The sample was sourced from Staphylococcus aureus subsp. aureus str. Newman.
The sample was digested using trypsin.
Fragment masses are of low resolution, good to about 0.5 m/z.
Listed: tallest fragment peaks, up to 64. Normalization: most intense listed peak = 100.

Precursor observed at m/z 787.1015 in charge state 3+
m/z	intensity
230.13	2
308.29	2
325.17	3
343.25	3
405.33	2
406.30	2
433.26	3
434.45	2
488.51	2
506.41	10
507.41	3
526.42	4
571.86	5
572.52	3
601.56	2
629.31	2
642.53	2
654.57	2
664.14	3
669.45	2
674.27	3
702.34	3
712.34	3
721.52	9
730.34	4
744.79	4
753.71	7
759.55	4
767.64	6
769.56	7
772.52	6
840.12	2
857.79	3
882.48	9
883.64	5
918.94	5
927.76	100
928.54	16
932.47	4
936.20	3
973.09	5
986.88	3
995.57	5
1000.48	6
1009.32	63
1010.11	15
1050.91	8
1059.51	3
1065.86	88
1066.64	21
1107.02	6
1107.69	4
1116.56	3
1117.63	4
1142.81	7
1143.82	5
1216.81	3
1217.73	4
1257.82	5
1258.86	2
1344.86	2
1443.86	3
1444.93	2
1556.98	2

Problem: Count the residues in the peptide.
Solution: The peptide has 20 residues.

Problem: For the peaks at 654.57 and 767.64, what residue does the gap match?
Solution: The spacing of 113.07 matches leucine or isoleucine (L/I), whose residue mass is 113.08.

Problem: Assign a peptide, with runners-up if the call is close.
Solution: TKLYPSLLSVDFLDLQHELK (confidence 99%)

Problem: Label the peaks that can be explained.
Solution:
ion	m/z
y16++	927.76
y18++	1065.86
y17++	1009.32
b4	506.41
y7	882.48
b18++	1050.91
y9	1142.81
y6	767.64
y8	995.57
y7 iso1	883.64
y10	1257.82
y9 iso1	1143.82
b11	1217.73
y4	526.42
b4 iso1	507.41
y12	1443.86
b3	343.25
y12 iso1	1444.93
y10 iso1	1258.86
b2	230.13
y5	654.57
y13	1556.98

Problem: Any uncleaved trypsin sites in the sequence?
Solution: 1 altogether: after K2.